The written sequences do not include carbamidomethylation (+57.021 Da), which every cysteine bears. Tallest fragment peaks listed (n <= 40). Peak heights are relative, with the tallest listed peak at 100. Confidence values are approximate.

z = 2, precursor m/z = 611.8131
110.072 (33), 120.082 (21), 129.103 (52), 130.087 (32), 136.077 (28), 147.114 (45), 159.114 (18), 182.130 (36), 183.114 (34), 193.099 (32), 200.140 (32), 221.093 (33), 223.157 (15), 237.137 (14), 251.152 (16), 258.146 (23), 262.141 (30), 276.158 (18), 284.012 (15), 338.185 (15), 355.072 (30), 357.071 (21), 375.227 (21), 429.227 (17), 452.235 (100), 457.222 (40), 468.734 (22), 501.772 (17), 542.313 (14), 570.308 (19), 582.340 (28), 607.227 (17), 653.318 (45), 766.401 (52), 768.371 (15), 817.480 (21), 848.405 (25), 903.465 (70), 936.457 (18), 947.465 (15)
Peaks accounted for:
* 110.072 = imm H
* 129.103 = y1-H2O
* 130.087 = y1-NH3
* 136.077 = imm Y
* 147.114 = y1
* 193.099 = a2
* 221.093 = b2
* 223.157 = internal HI-CO
* 237.137 = internal VH
* 251.152 = internal HI
* 258.146 = y2-H2O
* 276.158 = y2
* 375.227 = y3
* 429.227 = a4
* 452.235 = y7^2+
* 457.222 = b4
* 501.772 = y8^2+
* 542.313 = a5
* 570.308 = b5
* 653.318 = y5
* 766.401 = y6
* 848.405 = b7
* 903.465 = y7
* 947.465 = b8
Likeliest peptide: GYVHIYDVEK
Confidence in the match: 0.99
Modifications: none
Chemical formula: C57H83N13O17
Precursor mass error: +7.1 ppm
Share of listed intensity explained: 67%
Bond coverage: 7 of 9
Organism: Homo sapiens
Observed mass: 1221.612 Da
Stretches of unproven order: G1-Y2, Y6-D7

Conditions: Sample source (organism): Homo sapiens. The data were collected using HCD fragmentation.